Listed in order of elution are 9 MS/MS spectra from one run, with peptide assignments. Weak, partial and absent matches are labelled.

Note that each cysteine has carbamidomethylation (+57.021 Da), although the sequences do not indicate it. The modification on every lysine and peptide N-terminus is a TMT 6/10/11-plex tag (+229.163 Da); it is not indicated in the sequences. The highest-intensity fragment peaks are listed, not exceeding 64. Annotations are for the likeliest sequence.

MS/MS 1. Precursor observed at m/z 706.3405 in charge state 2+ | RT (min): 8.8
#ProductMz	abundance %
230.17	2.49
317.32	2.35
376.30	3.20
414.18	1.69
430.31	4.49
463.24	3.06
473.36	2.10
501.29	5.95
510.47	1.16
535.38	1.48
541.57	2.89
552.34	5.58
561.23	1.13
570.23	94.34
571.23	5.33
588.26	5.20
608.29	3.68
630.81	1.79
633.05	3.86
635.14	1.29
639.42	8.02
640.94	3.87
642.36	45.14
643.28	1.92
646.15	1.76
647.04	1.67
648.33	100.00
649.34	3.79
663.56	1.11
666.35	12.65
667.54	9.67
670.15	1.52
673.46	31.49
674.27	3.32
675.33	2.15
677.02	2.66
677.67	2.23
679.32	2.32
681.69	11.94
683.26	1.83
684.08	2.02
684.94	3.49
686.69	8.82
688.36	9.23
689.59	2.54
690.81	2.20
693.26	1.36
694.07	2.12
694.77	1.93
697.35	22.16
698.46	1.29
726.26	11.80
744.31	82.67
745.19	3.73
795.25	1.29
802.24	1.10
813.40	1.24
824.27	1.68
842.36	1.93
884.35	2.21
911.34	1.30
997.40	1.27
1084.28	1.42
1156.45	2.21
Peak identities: y4 = 376.30, y6 = 570.23, b1 = 317.32, b2 = 430.31, b3 = 501.29, b4 = 588.26, y6-H2O = 552.34, y7-H3PO4 = 639.42, y8-H3PO4 = 726.26, y9-H3PO4 = 813.40, y10-H3PO4 = 884.35, y11-H3PO4 = 997.40, b6-H3PO4 = 744.31, prec-H2O++ = 697.35, y6 iso1 = 571.23, b6-H3PO4 iso1 = 745.19
Possible sequences:
- SLASSS(ph)PPGSGR (confidence 98%)
Chemical formula: C52[13C]4H96N16[15N]O23P; Explained intensity: 45%; Bonds covered: 6 of 11

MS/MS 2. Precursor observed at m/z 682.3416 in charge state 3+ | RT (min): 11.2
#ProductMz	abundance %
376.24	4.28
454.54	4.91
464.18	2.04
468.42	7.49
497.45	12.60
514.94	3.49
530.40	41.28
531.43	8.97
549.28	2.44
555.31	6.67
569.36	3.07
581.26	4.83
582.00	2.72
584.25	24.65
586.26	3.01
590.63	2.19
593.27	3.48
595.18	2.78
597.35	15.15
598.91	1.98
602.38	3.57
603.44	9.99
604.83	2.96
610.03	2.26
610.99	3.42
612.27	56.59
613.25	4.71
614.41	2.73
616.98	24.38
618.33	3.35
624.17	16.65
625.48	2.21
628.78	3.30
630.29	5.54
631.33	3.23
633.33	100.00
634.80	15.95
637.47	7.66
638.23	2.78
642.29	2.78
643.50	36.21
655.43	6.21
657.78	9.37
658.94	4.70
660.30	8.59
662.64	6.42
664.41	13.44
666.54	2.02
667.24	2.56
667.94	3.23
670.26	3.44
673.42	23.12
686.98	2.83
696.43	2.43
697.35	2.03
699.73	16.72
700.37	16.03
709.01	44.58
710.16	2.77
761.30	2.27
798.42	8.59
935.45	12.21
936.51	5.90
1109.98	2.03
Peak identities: y1 = 376.24, y3 = 530.40, y8++ = 555.31, y9++ = 624.17, b4 = 630.29, b6 = 798.42, b7 = 935.45, b7++ = 468.42, b9++ = 581.26, b10++ = 616.98, b4-H2O = 612.27, b12-H3PO4++ = 709.01, y3 iso1 = 531.43, b7 iso1 = 936.51
Possible sequences:
- SPSEPAHPEATT(ph)PGK at M+1 (confidence 75%)
- SPSEPAHPEAT(ph)TPGK at M+1 (confidence 15%)
The site of the modification is ambiguous.

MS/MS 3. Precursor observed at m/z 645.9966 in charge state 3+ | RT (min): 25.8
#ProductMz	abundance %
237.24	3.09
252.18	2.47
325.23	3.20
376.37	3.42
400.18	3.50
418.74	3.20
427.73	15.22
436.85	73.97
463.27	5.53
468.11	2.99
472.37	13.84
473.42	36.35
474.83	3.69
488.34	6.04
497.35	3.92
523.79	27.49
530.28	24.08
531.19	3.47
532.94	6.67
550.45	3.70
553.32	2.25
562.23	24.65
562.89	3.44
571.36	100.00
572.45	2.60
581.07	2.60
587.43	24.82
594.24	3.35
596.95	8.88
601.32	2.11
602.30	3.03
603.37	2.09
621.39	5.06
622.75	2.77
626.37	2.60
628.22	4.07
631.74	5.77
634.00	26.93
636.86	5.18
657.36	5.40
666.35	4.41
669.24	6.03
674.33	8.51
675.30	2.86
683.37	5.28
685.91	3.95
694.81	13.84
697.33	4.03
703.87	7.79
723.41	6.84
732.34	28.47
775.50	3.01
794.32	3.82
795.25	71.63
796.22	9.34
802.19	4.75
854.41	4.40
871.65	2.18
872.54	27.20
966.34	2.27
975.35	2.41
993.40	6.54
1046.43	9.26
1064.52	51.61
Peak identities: y1 = 376.37, y2 = 473.42, y3 = 530.28, y4 = 587.43, y5 = 674.33, y6 = 775.50, y7 = 872.54, y7++ = 436.85, y8++ = 472.37, b5 = 795.25, b7 = 993.40, b8 = 1064.52, y7-H2O++ = 427.73, y10-H2O++ = 562.23, b5-H3PO4 = 697.33, b6-H3PO4 = 794.32, b8-H2O = 1046.43, b8-H2O++ = 523.79, b11-H3PO4++ = 626.37, b12-H2O++ = 694.81, b13-H3PO4++ = 683.37, y10++ or a3 = 571.36, b13++ or b14-H3PO4++ = 732.34, y3 iso1 = 531.19, b5 iso1 = 796.22
Possible sequences:
- SDS(ph)PVPTAPTSGGPK (confidence 95%)
- S(ph)DSPVPTAPTSGGPK (confidence 5%)
The site of the modification is ambiguous.
Chemical formula: C75[13C]8H137N18[15N]2O30P; Explained intensity: 77%; Bonds covered: 9 of 14

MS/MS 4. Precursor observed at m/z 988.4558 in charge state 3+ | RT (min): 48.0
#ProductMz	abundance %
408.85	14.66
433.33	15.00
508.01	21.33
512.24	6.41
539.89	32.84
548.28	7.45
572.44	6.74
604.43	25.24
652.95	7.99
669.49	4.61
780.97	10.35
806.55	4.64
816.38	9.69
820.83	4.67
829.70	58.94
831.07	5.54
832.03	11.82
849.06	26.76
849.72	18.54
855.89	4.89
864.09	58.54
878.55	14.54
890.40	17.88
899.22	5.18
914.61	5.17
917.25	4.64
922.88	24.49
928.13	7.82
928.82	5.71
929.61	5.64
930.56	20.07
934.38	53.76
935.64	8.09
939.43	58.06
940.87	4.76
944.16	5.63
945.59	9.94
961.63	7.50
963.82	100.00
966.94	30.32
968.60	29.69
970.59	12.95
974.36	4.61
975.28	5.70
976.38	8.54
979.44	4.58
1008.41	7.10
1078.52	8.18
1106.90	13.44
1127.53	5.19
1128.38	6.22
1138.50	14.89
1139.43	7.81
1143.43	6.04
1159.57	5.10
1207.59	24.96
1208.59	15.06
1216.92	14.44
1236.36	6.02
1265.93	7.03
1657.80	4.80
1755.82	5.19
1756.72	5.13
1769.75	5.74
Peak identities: y2 = 433.33, y3 = 548.28, y6 = 849.72, y9 = 1236.36, y14 = 1755.82, y14++ = 878.55, b3 = 816.38, b3++ = 408.85, b4 = 963.82, b5 = 1078.52, b5++ = 539.89, b6 = 1207.59, b6++ = 604.43, b7++ = 652.95, b10++ = 806.55, b11++ = 864.09, y9-H3PO4 = 1138.50, y13-H3PO4++ = 780.97, y14-H3PO4 = 1657.80, b14-H3PO4++ = 1008.41, b18-H3PO4++ = 1216.92, a4 = 935.64, y13++ or y14-H3PO4++ = 829.70, y15-H2O++ or y15-NH3++ = 934.38, b12++ or b4-H2O = 945.59, b6 iso1 = 1208.59, y14 iso1 = 1756.72
Possible sequences:
- KNDM(ox)DEPPPLDYGS(ph)GEDDGK at M+1 (confidence 99%)
Chemical formula: C114[13C]12H196N26[15N]3O48PS; Explained intensity: 57%; Bonds covered: 10 of 19

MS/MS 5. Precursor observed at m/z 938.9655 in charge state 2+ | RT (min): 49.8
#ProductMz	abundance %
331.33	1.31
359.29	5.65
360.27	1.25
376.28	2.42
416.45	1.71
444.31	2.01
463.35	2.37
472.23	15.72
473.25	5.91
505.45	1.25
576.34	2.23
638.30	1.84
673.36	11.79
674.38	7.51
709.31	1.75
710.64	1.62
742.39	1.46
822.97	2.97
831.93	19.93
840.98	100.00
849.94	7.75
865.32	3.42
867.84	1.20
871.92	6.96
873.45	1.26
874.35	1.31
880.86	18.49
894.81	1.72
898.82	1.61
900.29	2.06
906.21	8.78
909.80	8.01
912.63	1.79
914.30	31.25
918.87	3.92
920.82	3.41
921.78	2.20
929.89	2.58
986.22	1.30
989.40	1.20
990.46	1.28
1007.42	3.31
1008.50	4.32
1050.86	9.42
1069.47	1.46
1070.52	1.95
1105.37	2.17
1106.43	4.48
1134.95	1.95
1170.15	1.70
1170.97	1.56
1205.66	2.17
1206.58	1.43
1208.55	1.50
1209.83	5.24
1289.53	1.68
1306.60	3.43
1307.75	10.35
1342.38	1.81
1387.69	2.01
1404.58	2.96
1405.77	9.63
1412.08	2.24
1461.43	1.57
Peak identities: y1 = 376.28, y2 = 463.35, y3 = 576.34, y4 = 673.36, y9 = 1307.75, y10 = 1404.58, b2 = 472.23, y5-H3PO4 = 742.39, y9-H3PO4 = 1209.83, y10-H3PO4 = 1306.60, y10-NH3 = 1387.69, b4-H3PO4 = 638.30, b5-H3PO4 = 709.31, b8-H3PO4 = 1105.37, a2 = 444.31, a7 = 1008.50, b2 iso1 = 473.25
Possible sequences:
- EIPS(ph)ATQS(ph)PISK at M+1 (confidence 80%)
- EIPSAT(ph)QS(ph)PISK at M+1 (confidence 10%)
- EIPS(ph)AT(ph)QSPISK at M+1 (confidence 10%)
The site of the modification is ambiguous.

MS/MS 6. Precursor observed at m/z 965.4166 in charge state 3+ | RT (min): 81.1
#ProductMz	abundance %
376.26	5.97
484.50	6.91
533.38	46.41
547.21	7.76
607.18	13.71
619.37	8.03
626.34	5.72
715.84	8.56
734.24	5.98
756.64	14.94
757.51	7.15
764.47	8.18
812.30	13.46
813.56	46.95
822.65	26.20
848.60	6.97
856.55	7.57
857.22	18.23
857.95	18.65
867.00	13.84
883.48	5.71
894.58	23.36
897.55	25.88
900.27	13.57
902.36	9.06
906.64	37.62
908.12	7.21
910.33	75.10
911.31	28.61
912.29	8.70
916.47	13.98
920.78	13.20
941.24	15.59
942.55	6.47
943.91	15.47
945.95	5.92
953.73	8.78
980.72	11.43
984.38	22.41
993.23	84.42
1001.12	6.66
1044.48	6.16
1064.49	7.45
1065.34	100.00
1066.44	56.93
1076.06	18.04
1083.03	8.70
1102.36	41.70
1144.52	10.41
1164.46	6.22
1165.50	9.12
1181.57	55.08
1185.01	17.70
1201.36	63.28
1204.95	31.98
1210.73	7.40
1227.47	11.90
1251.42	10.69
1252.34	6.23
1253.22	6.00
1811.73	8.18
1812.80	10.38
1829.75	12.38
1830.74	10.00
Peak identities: y5 = 607.18, y9 = 1065.34, y9++ = 533.38, y10 = 1164.46, y11 = 1251.42, y11++ = 626.34, y18++ = 993.23, b3 = 547.21, b6 = 910.33, b13++ = 822.65, b15 = 1829.75, b18++ = 1064.49, y18-H3PO4++ = 943.91, y21-H2O++ = 1165.50, b13-H2O++ = 813.56, b14-H2O++ = 857.22, b15-H2O = 1811.73, b15-H2O++ = 906.64, y18-NH3++ or y18-H2O++ = 984.38, b19++ or b20-H3PO4++ = 1144.52, b6 iso1 = 911.31, y9 iso1 = 1066.44, y11 iso1 = 1252.34, b15-H2O iso1 = 1812.80, b15 iso1 = 1830.74
Possible sequences:
- SMVS(ph)PVPS(ph)PTGTISVPNSCPAS(ph)PR (confidence 40%)
- SMVS(ph)PVPSPTGT(ph)ISVPNSCPAS(ph)PR (confidence 15%)
- SMVS(ph)PVPSPT(ph)GTISVPNSCPAS(ph)PR (confidence 15%)
- SMVS(ph)PVPSPTGTIS(ph)VPNSCPAS(ph)PR (confidence 10%)
The site of the modification is ambiguous.

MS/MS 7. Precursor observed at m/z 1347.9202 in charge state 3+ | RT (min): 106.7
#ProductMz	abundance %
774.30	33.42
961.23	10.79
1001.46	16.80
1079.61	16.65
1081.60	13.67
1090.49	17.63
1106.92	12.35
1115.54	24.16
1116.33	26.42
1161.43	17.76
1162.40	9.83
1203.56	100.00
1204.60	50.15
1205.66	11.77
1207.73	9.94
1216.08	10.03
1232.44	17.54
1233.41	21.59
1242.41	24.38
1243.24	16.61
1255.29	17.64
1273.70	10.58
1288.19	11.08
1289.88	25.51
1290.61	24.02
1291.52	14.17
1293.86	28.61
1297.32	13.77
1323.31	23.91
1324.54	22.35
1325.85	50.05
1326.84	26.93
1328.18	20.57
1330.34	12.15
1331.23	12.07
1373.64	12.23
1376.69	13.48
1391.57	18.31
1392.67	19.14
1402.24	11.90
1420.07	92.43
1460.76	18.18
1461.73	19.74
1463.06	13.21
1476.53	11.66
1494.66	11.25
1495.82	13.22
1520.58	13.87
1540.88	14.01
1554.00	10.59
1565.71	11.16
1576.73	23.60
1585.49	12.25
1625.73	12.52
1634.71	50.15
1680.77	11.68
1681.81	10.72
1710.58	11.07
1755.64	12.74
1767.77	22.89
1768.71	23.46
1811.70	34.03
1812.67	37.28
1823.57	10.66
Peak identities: y6 = 774.30, y8 = 1001.46, y9 = 1161.43, y10 = 1232.44, y12 = 1494.66, y13 = 1565.71, y14 = 1680.77, y15 = 1767.77, y19++ = 1115.54, y23++ = 1325.85, y25++ = 1420.07, y27++ = 1540.88, b7 = 1090.49, b8 = 1203.56, b9 = 1290.61, b10 = 1391.57, b14 = 1811.70, b25++ = 1520.58, b10-H2O = 1373.64, y9 iso1 = 1162.40, b8 iso1 = 1204.60, b9 iso1 = 1291.52, b10 iso1 = 1392.67, y14 iso1 = 1681.81, y15 iso1 = 1768.71, b14 iso1 = 1812.67
Possible sequences:
- TQEDEEEISTS(ph)PGVSEFVSDAFDACNLNQEDLR at M+1 (confidence 75%)
- TQEDEEEISTSPGVS(ph)EFVSDAFDACNLNQEDLR at M+1 (confidence 5%)
The site of the modification is ambiguous.

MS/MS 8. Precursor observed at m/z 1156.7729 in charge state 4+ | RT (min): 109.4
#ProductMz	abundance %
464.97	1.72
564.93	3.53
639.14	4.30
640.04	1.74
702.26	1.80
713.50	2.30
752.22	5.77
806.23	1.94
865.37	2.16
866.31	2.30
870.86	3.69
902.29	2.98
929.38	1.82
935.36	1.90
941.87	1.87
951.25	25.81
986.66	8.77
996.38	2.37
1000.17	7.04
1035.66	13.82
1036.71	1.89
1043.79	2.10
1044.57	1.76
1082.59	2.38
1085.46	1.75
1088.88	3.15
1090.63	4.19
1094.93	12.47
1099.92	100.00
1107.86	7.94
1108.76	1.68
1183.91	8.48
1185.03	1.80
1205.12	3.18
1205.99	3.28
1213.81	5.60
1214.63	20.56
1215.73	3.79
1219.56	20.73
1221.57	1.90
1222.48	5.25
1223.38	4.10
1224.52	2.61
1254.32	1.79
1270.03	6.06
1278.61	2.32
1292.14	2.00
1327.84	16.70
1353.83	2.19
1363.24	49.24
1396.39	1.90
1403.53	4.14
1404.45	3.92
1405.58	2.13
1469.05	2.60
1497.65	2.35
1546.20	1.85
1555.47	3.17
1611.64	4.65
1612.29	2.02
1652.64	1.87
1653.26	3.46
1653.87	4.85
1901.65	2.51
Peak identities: y5 = 639.14, y6 = 752.22, y7 = 865.37, y8 = 996.38, y10 = 1222.48, y11 = 1403.53, y16++ = 951.25, y17++ = 986.66, y18++ = 1043.79, y19++ = 1094.93, y22++ = 1213.81, b6++ = 564.93, b9++ = 713.50, b12++ = 870.86, b15++ = 1035.66, b16++ = 1099.92, b18++ = 1183.91, b19++ = 1219.56, b24++ = 1469.05, b8-H2O = 1278.61, b28-H3PO4++ = 1653.26, y5 iso1 = 640.04, y10 iso1 = 1223.38, y11 iso1 = 1404.45
Possible sequences:
- KEPDAEPAEGEEEEAQPAATDAPN(deam)GDLT(ph)PEMILSMMDR (confidence 60%)
- KEPDAEPAEGEEEEAQ(deam)PAATDAPNGDLT(ph)PEMILSMMDR (confidence 20%)
- KEPDAEPAEGEEEEAQPAATDAPNGDLT(ph)PEMILSMMDR at M+1 (confidence 10%)
A deamidated peptide is hard to tell from a heavier isotope of the unmodified one.

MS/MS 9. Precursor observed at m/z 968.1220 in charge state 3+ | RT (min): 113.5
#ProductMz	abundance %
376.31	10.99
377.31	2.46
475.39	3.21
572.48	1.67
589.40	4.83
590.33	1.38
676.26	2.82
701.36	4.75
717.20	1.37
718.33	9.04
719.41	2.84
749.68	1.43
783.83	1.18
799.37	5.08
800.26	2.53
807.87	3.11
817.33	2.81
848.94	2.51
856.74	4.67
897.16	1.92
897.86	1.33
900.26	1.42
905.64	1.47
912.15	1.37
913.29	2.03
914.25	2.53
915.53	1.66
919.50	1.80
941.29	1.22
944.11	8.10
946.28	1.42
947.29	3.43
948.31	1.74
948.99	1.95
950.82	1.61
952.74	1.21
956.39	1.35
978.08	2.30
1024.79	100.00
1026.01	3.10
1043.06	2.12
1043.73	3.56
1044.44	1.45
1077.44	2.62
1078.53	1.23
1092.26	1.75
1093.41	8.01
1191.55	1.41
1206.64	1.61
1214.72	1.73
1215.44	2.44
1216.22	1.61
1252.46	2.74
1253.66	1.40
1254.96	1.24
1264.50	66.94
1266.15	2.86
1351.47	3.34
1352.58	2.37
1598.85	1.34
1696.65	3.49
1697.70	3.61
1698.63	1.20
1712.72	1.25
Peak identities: y1 = 376.31, y2 = 475.39, y3 = 589.40, y4 = 718.33, y7 = 1077.44, b8 = 1252.46, b9 = 1351.47, b12++ = 856.74, b13++ = 913.29, b14++ = 978.08, b16++ = 1093.41, b19++ = 1264.50, y1 iso1 = 377.31, y3 iso1 = 590.33, y4 iso1 = 719.41, y7 iso1 = 1078.53, b9 iso1 = 1352.58
Possible sequences:
- Q(deam)QDS(ph)QPEEVM(ox)DVLEMVENVK (confidence 35%)
- QQDS(ph)Q(deam)PEEVM(ox)DVLEMVENVK (confidence 30%)
- QQ(deam)DS(ph)QPEEVM(ox)DVLEMVENVK (confidence 20%)

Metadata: The sample is from Homo sapiens. Sample conditions: strain: HEK293T; material: cells; extract: phosphopeptide enrichment (Fe-NTA); fraction: 4. The protease here was trypsin. Instrument: Orbitrap Fusion Lumos; fragmentation: CID. MS2 resolution: low (0.5 m/z tolerance).